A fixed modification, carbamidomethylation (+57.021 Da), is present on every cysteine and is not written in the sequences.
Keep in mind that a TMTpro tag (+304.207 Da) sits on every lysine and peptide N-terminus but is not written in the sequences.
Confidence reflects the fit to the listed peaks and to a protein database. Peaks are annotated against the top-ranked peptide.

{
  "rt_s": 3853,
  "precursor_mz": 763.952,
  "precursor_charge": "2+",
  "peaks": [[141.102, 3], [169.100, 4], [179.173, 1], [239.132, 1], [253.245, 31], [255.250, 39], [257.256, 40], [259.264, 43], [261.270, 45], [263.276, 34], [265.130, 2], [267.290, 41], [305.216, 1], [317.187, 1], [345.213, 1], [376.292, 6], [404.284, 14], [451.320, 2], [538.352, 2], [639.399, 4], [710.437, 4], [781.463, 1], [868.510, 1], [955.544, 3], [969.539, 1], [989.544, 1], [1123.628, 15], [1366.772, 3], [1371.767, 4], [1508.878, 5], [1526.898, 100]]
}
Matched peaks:
ion	m/z
p	1526.898
y9	1123.628
b1	404.284
a1	376.292
y3	639.399
y4	710.437
y7	955.544
y2	538.352
y1	451.320
tag ion	305.216
y6	868.510
Putative peptide: VPASSAATSK (confidence 90%)
Mods: only the fixed ones
Chemical formula: C54[13C]14H117N13[15N]4O21
Share of listed intensity explained: 34%
Backbone bonds with an ion: 7 of 9
Order not shown by the fragments: P2-A3, S5-A6

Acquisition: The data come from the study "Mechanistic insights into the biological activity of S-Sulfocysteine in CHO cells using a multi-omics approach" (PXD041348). Species sampled: Cricetulus griseus. Sample details: run type: fraction series; strain: CHO-K1 GS; material: cells; extract: tryptic peptides, high pH reversed-phase fraction; fraction: fraction 3. enzyme=trypsin. Tandem mass spectra were obtained on timsTOF Pro.